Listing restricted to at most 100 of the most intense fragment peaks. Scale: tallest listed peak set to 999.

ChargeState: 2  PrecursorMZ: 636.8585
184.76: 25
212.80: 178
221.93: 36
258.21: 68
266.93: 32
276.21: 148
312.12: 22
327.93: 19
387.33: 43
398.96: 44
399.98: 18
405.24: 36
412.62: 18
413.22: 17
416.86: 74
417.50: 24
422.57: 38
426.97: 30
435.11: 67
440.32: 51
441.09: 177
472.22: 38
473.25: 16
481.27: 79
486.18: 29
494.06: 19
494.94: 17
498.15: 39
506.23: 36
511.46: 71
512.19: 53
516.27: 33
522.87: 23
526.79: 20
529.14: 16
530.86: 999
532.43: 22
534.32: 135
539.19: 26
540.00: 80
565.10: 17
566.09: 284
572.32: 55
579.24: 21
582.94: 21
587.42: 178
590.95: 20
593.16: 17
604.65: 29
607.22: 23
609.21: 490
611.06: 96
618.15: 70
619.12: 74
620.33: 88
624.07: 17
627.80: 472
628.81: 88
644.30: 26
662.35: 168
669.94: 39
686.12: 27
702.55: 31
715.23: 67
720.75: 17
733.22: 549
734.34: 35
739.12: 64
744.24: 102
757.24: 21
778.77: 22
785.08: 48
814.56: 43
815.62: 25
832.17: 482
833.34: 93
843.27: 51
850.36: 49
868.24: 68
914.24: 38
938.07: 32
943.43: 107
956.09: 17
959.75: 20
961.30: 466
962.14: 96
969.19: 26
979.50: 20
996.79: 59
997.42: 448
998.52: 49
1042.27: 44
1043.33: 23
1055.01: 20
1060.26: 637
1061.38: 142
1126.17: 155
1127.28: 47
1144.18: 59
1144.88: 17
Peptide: VIVEVAKEEEK
ID confidence: near certain
Runners-up: none
Calculated mass: 1271.6973 Da
Bonds covered: 9 of 10
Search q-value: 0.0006
Protein: Co-chaperonin GroES (groES, A0A2T5I8C8)
Residues: 9-19
Organism: Trichococcus patagoniensis
Observed mass: 1271.702 Da
Explained peaks: 276.21 -> y2 +EK, 534.32 -> y4 +EE, 662.35 -> y5 +K, 733.22 -> y6 +A, 832.17 -> y7 +V, 961.30 -> y8 +E, 1060.26 -> y9 +V, 530.86 -> y9++, 587.42 -> y10++ +I, 212.80 -> b2 +VI, 312.12 -> b3 +V, 441.09 -> b4 +E, 611.06 -> b6 +VA, 868.24 -> b8 +KE, 997.42 -> b9 +E, 715.23 -> y6-H2O, 943.43 -> y8-H2O, 1042.27 -> y9-H2O, 850.36 -> b8-H2O, 627.80 -> prec-H2O++, 734.34 -> y6 isotope, 833.34 -> y7 isotope, 962.14 -> y8 isotope, 998.52 -> b9 isotope, 1061.38 -> y9 isotope

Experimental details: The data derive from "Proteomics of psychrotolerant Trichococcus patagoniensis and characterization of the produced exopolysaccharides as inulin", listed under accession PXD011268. In terms of species, the sample is from Trichococcus patagoniensis. Experimental condition: strain: DSM 18806T; material: cells; treatment: growth at 30 °C; extract: French press lysate, in-gel tryptic digest; fraction: gel slice d. Proteins were digested with trypsin. The mass spectrometer used was LTQ Orbitrap, with CID as the fragmentation method. Low-resolution MS/MS; allow 0.5 m/z on fragment masses.